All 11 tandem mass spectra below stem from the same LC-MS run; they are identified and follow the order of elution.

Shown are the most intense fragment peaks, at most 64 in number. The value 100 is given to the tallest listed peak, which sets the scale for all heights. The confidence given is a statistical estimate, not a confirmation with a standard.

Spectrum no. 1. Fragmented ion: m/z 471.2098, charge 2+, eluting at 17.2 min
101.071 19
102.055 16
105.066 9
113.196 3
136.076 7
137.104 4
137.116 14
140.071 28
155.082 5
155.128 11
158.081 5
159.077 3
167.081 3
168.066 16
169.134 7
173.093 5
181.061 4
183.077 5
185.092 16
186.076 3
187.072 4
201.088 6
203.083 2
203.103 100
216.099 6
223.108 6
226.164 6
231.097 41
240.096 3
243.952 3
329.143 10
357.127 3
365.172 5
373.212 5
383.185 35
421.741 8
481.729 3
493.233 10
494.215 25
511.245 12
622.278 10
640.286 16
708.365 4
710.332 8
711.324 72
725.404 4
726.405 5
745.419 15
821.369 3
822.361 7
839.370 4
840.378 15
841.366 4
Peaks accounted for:
155.128 → y1 +K[+8.0142]
383.185 → y2 +C[+125.0477]
511.245 → y3 +Q
640.286 → y4 +E
711.324 → y5 +A
231.097 → b2 +TE
137.116 → y1-H2O
365.172 → y2-H2O
493.233 → y3-H2O
494.215 → y3-NH3
622.278 → y4-H2O
822.361 → y6-H2O
203.103 → a2
173.093 → int EA-CO
183.077 → int EA-H2O
201.088 → int EA
101.071 → imm. Q
102.055 → imm. E
Sequence: TEAEQC[+125.0477]K[+8.0142]
Estimated probability: 90%

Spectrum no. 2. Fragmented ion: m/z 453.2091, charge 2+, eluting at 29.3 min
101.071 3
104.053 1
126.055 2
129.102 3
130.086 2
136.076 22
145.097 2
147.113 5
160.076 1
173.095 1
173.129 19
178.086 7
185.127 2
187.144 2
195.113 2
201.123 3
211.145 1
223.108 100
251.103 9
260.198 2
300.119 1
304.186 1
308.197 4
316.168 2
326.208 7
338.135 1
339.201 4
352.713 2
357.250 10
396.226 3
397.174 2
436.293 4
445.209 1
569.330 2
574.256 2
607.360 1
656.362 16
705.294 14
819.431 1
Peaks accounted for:
185.127 → y1 +R[Label:13C(6)15N(4)]
316.168 → y2 +M
445.209 → y3 +E
574.256 → y4 +E
705.294 → y5 +M
201.123 → b2 +TV
173.129 → a2
104.053 → imm. M
Sequence: TVMEEMR[Label:13C(6)15N(4)]
Estimated probability: 85%
Molecular formula: C29[13C]6H62N6[15N]4O13S2
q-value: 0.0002
Order taken from the database: T1-V2

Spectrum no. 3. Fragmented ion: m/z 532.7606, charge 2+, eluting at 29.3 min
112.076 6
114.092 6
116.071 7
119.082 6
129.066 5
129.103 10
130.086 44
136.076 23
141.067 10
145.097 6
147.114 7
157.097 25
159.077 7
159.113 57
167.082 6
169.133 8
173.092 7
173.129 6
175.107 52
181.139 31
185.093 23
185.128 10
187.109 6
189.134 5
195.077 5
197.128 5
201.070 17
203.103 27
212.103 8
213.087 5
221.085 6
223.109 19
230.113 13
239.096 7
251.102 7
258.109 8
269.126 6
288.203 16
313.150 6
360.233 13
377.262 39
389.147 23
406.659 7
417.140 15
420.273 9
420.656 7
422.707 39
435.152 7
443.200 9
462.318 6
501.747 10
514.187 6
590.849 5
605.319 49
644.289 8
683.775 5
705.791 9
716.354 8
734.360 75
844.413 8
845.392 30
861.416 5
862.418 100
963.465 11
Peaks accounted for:
181.139 → y1 +R[+6.0201]
377.262 → y3 +PV
605.319 → y4 +C[+125.0477]
734.360 → y5 +E
862.418 → y6 +Q
963.465 → y7 +T
203.103 → b2 +TT
360.233 → y3-NH3
716.354 → y5-H2O
844.413 → y6-H2O
845.392 → y6-NH3
422.707 → y6-H2O++
185.093 → b2-H2O
313.150 → b3-H2O
175.107 → a2
169.133 → int PV-CO
197.128 → int PV
212.103 → int TQ-H2O
230.113 → int TQ
258.109 → int QE
Sequence: TTQEC[+125.0477]PVR[+6.0201]
Estimated probability: 90%

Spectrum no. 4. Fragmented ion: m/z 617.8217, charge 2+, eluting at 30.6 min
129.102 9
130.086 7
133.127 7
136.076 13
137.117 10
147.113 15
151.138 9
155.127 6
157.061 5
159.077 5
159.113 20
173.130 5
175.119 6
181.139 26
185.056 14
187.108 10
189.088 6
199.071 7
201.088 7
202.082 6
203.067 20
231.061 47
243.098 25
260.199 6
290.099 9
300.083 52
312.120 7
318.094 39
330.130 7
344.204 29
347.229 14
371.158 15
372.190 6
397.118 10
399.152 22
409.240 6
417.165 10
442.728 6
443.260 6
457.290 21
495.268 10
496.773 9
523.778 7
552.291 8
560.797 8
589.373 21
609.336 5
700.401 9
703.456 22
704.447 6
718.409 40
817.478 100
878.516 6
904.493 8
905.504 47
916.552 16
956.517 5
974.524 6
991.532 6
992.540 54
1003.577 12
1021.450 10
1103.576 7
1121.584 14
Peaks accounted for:
147.113 → y1 +K
260.199 → y2 +L
347.229 → y3 +S
589.373 → y4 +K[GG]
718.409 → y5 +E
817.478 → y6 +V
409.240 → y6++
916.552 → y7 +V
1003.577 → y8 +S
231.061 → b2 +DD
318.094 → b3 +S
417.165 → b4 +V
129.102 → y1-H2O
130.086 → y1-NH3
700.401 → y5-H2O
300.083 → b3-H2O
399.152 → b4-H2O
203.067 → a2
290.099 → a3
159.113 → int SV-CO
187.108 → int SV
372.190 → int EK[GG]
443.260 → int K[GG]SL
Sequence: DDSVVEK[GG]SLK isolated at M+1
Estimated probability: 99%
Molecular formula: C51H88N14O21
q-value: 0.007
Order taken from the database: none

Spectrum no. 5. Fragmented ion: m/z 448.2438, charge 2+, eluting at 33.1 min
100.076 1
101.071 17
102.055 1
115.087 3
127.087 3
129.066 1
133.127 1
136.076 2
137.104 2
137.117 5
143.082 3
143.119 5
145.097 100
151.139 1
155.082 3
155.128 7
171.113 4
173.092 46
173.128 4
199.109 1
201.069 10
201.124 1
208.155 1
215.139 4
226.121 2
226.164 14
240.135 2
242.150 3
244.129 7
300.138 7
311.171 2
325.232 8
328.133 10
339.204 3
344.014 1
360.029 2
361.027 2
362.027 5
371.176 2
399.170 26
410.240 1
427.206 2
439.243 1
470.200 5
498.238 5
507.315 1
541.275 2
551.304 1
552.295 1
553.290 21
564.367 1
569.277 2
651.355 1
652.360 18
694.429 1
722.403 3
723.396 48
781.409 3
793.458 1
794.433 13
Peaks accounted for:
155.128 → y1 +K[+8.0142]
226.164 → y2 +A
325.232 → y3 +V
553.290 → y4 +C[+125.0477]
652.360 → y5 +V
723.396 → y6 +A
794.433 → y7 +A
173.092 → b2 +TA
244.129 → b3 +A
137.117 → y1-H2O
208.155 → y2-H2O
155.082 → b2-H2O
226.121 → b3-H2O
145.097 → a2
439.243 → parent-H2O++
115.087 → int AA-CO
143.082 → int AA
143.119 → int AV-CO
171.113 → int AV
242.150 → int AAV
300.138 → int VC[+125.0477]-CO
328.133 → int VC[+125.0477]
399.170 → int AVC[+125.0477]
498.238 → int AVC[+125.0477]V
Sequence: TAAVC[+125.0477]VAK[+8.0142]
Estimated probability: 90%

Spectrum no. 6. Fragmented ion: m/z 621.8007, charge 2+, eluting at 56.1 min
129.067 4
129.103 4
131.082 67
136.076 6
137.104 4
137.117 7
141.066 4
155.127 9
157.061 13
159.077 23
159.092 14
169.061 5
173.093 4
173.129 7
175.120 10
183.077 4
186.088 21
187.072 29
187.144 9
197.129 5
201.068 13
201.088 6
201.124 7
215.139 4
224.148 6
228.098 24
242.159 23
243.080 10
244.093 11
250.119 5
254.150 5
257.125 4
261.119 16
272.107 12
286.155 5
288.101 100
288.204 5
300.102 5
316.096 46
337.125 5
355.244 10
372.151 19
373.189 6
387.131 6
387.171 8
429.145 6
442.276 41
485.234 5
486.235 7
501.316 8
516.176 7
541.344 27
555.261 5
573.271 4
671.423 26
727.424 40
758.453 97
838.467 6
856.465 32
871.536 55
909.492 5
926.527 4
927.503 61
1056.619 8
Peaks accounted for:
155.127 → y1 +K[+8.0142]
242.159 → y2 +S
355.244 → y3 +L
442.276 → y4 +S
541.344 → y5 +V
727.424 → y6 +W
856.465 → y7 +E
927.503 → y8 +A
316.096 → b2 +SC[+125.0477]
387.131 → b3 +A
516.176 → b4 +E
137.117 → y1-H2O
224.148 → y2-H2O
909.492 → y8-H2O
288.101 → a2
173.093 → int AE-CO
173.129 → int SL-CO
183.077 → int AE-H2O
201.088 → int AE
201.124 → int SL
272.107 → int C[+125.0477]A-CO
286.155 → int WV
300.102 → int C[+125.0477]A
373.189 → int WVS
429.145 → int C[+125.0477]AE
486.235 → int AEWV
159.092 → imm. W
Sequence: SC[+125.0477]AEWVSLSK[+8.0142]
Estimated probability: 90%

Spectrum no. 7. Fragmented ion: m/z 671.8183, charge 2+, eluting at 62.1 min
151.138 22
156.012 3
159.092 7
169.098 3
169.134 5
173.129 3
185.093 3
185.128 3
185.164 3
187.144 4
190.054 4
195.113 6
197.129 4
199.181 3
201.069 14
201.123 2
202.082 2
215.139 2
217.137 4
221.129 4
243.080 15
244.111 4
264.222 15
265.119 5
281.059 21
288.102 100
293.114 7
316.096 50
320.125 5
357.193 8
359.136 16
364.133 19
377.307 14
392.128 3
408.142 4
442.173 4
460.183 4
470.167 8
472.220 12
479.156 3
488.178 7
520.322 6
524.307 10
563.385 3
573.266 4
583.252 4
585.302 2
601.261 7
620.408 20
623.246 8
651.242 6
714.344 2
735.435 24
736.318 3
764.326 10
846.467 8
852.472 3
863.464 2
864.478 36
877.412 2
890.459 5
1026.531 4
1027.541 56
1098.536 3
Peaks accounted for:
151.138 → y1 +K[+4.0251]
264.222 → y2 +I
377.307 → y3 +L
563.385 → y4 +W
620.408 → y5 +G
735.435 → y6 +D
864.478 → y7 +E
1027.541 → y8 +Y
316.096 → b2 +SC[+125.0477]
479.156 → b3 +Y
846.467 → y7-H2O
288.102 → a2
244.111 → int GW
265.119 → int YE-CO
293.114 → int YE
357.193 → int GWL
359.136 → int DGW
364.133 → int C[+125.0477]Y-CO
392.128 → int C[+125.0477]Y
408.142 → int YED
472.220 → int DGWL
488.178 → int EDGW
159.092 → imm. W
Sequence: SC[+125.0477]YEDGWLIK[+4.0251]
Estimated probability: 90%

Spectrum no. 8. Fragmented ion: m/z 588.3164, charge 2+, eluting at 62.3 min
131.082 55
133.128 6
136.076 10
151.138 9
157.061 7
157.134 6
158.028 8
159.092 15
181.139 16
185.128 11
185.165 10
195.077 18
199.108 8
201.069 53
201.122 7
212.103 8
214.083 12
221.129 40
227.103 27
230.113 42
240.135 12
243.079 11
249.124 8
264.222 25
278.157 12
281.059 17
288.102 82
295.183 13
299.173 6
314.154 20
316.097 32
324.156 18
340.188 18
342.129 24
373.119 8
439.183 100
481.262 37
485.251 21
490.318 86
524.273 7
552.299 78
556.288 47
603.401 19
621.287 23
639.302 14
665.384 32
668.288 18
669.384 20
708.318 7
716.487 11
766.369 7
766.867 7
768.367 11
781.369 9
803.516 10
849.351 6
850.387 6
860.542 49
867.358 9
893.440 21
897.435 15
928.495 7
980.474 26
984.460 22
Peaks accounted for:
151.138 → y1 +K[+4.0251]
264.222 → y2 +L
490.318 → y4 +PE
603.401 → y5 +L
716.487 → y6 +L
803.516 → y7 +S
860.542 → y8 +G
316.097 → b2 +SC[+125.0477]
373.119 → b3 +G
133.128 → y1-H2O
288.102 → a2
340.188 → int LPE
Sequence: SC[+125.0477]GSLLPELK[+4.0251]
Estimated probability: 90%

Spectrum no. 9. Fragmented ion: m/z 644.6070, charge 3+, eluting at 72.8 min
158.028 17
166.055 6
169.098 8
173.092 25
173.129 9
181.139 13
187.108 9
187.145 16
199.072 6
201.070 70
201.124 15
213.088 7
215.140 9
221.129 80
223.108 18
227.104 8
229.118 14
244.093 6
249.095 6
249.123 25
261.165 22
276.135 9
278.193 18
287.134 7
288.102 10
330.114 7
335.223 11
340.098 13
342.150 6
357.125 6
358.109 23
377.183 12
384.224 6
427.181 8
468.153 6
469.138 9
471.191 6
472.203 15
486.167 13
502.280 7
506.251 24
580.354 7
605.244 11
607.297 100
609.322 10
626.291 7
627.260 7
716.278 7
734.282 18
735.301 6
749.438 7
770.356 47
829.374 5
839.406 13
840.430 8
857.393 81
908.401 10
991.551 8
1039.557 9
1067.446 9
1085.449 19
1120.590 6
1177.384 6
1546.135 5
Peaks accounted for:
181.139 → y1 +R[+6.0201]
278.193 → y2 +P
506.251 → y3 +C[+125.0477]
607.297 → y4 +T
770.356 → y5 +Y
857.393 → y6 +S
1085.449 → y7 +C[+125.0477]
249.123 → b2 +TF
377.183 → b3 +Q
605.244 → b4 +C[+125.0477]
734.282 → b5 +E
261.165 → y2-NH3
1067.446 → y7-H2O
716.278 → b5-H2O
221.129 → a2
276.135 → int FQ
330.114 → int TC[+125.0477]
340.098 → int C[+125.0477]E-H2O
342.150 → int LC[+125.0477]
357.125 → int QC[+125.0477]
358.109 → int C[+125.0477]E
468.153 → int QC[+125.0477]E-H2O
471.191 → int C[+125.0477]EL
486.167 → int QC[+125.0477]E
Sequence: TFQC[+125.0477]ELC[+125.0477]SYTC[+125.0477]PR[+6.0201]
Estimated probability: 90%

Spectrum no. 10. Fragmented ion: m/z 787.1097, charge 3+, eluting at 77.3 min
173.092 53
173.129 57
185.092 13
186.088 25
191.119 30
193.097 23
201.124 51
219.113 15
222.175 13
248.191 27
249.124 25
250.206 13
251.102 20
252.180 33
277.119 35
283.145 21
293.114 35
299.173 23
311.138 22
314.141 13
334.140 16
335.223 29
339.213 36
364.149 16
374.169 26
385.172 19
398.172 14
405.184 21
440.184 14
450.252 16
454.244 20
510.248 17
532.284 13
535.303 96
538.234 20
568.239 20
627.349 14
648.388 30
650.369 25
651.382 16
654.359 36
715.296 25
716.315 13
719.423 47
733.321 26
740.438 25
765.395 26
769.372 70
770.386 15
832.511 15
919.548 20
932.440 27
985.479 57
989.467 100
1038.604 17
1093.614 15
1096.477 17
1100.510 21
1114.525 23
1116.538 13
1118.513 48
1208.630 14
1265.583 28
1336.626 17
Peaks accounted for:
222.175 → y2 +AK[Label:2H(4)]
535.303 → y5 +PSE
648.388 → y6 +L
719.423 → y7 +A
832.511 → y8 +L
919.548 → y9 +S
1093.614 → y11 +SS
1208.630 → y12 +D
201.124 → b2 +TV
627.349 → b6
740.438 → b7 +I
1038.604 → b10 +LGQ
173.129 → a2
299.173 → int LGQ
385.172 → int PSEA
Sequence: TVLGQQILGQLDSSSLALPSEAK[Label:2H(4)]
Estimated probability: 99%
Molecular formula: C102H171[2H]4N27O36
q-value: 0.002
Order taken from the database: T1-V2, L3-Q6, L8-Q10, P19-E21, A22-K23

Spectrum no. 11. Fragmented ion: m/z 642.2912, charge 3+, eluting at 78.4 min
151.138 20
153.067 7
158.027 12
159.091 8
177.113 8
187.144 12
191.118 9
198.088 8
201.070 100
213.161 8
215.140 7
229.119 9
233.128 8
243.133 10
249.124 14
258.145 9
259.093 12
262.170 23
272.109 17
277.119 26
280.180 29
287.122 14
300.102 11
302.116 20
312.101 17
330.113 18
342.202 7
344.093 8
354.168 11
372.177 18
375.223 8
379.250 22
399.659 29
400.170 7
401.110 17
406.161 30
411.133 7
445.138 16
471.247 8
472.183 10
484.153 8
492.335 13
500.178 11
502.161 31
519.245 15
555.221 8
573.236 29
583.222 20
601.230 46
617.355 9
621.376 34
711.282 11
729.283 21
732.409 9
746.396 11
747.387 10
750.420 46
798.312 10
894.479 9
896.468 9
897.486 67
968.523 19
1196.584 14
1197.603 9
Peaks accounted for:
151.138 → y1 +K[+4.0251]
280.180 → y2 +E
379.250 → y3 +V
492.335 → y4 +L
621.376 → y5 +E
750.420 → y6 +E
897.486 → y7 +F
968.523 → y8 +A
1196.584 → y9 +C[+125.0477]
330.113 → b2 +TC[+125.0477]
445.138 → b3 +D
502.161 → b4 +G
601.230 → b5 +V
729.283 → b6 +Q
262.170 → y2-H2O
732.409 → y6-H2O
312.101 → b2-H2O
484.153 → b4-H2O
583.222 → b5-H2O
711.282 → b6-H2O
302.116 → a2
573.236 → a5
213.161 → int LV
215.140 → int EL-CO
229.119 → int VE
243.133 → int EL
249.124 → int FE-CO
259.093 → int EE
272.109 → int C[+125.0477]A-CO
277.119 → int FE
300.102 → int C[+125.0477]A
342.202 → int ELV
344.093 → int C[+125.0477]D
354.168 → int EEL-H2O
372.177 → int EEL
406.161 → int FEE
471.247 → int EELV
500.178 → int C[+125.0477]DGV
519.245 → int FEEL
Sequence: TC[+125.0477]DGVQC[+125.0477]AFEELVEK[+4.0251]
Estimated probability: 90%

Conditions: The sample analysed here came from Homo sapiens. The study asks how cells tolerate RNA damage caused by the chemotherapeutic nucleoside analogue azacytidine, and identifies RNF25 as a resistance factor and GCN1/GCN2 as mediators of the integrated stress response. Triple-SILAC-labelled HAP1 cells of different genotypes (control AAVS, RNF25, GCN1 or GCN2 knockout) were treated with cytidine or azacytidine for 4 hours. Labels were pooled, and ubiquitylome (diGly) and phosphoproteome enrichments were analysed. SILAC HAP1 lysates (RIPA, 500 mM NaCl, sonication) pooled 1:1:1, acetone precipitated, trypsin digested; diGly antibody or TiO2 enrichment, SCX fractionation, StageTips; nanoLC C18 55 cm, DDA top15 HCD on Orbitrap. Proteins were subjected to digestion with trypsin. Instrument: Q Exactive Plus (fragmentation by HCD).